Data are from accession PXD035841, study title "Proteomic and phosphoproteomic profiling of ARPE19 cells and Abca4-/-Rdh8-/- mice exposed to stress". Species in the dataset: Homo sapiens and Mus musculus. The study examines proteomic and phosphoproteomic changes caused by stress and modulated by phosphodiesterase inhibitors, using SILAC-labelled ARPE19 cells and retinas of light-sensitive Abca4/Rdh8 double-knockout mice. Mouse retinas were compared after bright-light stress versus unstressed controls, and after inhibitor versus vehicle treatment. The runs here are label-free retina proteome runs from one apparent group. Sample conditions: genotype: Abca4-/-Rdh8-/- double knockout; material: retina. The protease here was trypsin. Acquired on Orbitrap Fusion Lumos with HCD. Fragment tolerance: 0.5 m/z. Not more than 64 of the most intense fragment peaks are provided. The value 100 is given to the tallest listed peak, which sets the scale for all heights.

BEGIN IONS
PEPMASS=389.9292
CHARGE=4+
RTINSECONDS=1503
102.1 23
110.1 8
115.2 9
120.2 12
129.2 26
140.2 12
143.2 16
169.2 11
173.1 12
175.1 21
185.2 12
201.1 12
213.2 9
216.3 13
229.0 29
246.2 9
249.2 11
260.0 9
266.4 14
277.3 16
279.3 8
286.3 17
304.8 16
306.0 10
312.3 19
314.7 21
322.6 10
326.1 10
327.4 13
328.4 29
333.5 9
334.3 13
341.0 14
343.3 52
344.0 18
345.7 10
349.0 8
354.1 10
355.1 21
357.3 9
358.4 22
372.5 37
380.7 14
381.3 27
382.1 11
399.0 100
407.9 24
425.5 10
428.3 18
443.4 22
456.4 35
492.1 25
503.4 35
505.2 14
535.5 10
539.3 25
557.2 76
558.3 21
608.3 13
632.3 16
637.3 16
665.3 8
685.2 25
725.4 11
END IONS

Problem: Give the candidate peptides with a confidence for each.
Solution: {"ETSKEPAEGGDGSHR": "very high"}

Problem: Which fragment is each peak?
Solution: 102.1 [a1] | 110.1 [imm H] | 175.1 [y1] | 312.3 [y2] | 343.3 [y7(2+)] | 372.5 [b7(2+)] | 399.0 [y3] | 407.9 [y8(2+)] | 443.4 [y9(2+)] | 456.4 [y4] | 557.2 [b5-18] | 558.3 [b5-18 iso1] | 685.2 [y7]

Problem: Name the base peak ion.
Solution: The peak at m/z 399.0 is the ion y3, which here means the last 3 residues (SHR), charge 1+.